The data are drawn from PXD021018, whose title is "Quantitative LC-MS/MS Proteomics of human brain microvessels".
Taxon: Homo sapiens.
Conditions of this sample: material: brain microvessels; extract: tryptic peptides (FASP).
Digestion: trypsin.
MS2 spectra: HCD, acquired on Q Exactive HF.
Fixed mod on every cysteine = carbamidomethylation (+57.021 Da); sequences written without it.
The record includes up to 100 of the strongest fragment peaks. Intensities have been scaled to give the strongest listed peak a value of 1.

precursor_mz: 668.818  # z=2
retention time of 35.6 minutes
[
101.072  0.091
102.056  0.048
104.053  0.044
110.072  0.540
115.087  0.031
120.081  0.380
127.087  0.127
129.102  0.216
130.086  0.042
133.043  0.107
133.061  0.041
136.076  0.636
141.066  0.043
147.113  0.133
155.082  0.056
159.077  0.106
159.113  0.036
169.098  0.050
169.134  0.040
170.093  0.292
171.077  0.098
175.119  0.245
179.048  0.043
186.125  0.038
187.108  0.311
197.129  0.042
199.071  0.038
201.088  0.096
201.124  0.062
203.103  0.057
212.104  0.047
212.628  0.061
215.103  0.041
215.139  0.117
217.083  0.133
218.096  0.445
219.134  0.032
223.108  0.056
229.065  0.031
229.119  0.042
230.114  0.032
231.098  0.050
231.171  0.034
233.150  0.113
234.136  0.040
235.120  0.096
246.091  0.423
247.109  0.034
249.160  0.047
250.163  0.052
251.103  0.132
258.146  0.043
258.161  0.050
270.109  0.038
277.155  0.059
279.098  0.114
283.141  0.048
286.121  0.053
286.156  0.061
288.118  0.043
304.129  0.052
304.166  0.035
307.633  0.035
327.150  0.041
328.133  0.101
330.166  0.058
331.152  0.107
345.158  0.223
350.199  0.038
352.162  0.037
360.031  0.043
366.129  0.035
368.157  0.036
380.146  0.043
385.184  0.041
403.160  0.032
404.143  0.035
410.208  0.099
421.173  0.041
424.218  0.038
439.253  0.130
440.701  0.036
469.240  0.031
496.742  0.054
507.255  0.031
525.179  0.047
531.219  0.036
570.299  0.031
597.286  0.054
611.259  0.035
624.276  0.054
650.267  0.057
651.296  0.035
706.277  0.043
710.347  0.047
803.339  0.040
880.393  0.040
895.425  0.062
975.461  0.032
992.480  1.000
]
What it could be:
- NMVPGQSVYGER, probability 98%
Modified residues: none
Calculated monoisotopic mass: 1335.6241 Da
Matched intensity: 38%
Cleavages seen: 6 of 11
Protein: RNA 2'-O-methyltransferase FBLL1 (FBLL1, A6NHQ2)
Residues: 122-133
Organism: Homo sapiens
Neutral mass: 1335.621 Da
Stretches of unproven order: N1-M2, G5-Q6, S7-G10
Identified fragments:
| m/z | ion |
|---|---|
| 101.072 | immonium Q |
| 102.056 | immonium E |
| 104.053 | immonium M |
| 136.076 | immonium Y |
| 175.119 | y1+ |
| 218.096 | a2+ |
| 229.065 | b2-NH3+ |
| 246.091 | b2+ |
| 283.141 | internal-PGQ |
| 286.156 | y2-H2O+ |
| 304.166 | y2+ |
| 327.150 | b3-H2O+ |
| 328.133 | b3-NH3+ |
| 345.158 | b3+ |
| 469.240 | internal-PGQSV |
| 496.742 | y9++ |
| 710.347 | y6+ |
| 895.425 | y8+ |
| 975.461 | y9-NH3+ |
| 992.480 | y9+ |